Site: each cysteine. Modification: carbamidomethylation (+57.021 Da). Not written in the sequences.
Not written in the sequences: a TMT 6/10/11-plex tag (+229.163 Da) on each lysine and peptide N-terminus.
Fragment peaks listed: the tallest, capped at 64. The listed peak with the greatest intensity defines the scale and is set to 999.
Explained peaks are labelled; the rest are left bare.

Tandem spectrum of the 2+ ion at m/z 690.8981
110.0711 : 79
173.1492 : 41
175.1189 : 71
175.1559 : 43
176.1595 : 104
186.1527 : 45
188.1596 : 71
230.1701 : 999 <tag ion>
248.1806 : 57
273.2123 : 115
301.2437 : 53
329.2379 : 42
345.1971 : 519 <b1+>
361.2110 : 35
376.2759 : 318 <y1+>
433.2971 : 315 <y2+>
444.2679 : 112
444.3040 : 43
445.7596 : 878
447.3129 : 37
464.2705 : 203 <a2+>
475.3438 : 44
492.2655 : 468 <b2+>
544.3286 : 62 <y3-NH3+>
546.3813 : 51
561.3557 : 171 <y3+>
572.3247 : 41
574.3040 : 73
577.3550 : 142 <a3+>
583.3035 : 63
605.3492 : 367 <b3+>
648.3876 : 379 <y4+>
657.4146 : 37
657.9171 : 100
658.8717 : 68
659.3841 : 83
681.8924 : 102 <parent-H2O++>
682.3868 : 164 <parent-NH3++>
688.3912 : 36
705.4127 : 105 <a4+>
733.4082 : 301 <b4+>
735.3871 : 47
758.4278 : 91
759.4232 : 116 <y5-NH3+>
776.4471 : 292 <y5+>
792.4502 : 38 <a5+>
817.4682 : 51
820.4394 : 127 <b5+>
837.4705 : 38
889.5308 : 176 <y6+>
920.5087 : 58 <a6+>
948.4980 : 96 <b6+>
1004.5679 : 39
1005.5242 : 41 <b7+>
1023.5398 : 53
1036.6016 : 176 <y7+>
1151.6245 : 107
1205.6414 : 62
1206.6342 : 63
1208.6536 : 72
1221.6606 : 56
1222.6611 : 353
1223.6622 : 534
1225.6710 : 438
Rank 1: DFLQSQGK, almost certain
Molecular formula: C56[13C]8H103N13[15N]2O18 | Monoisotopic mass: 1379.7815 Da | Intensity explained: 56% | Bonds covered: 7 of 7 | Taxon: Rattus norvegicus | Order not fixed by the main ion series: none

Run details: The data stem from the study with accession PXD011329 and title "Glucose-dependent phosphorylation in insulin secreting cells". Biological source: Rattus norvegicus. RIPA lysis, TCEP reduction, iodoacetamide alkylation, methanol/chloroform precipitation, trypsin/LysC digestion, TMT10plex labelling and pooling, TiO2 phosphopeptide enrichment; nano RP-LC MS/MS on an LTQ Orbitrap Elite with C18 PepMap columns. Experimental condition: strain: INS-1E; material: cell lysate; medium: Krebs-Ringer bicarbonate HEPES buffer; multiplexed conditions: high glucose 16.7 mM and low glucose 2.5 mM at 5, 30 and 60 min. The proteins underwent trypsin digestion. For these measurements the instrument was LTQ Orbitrap Elite.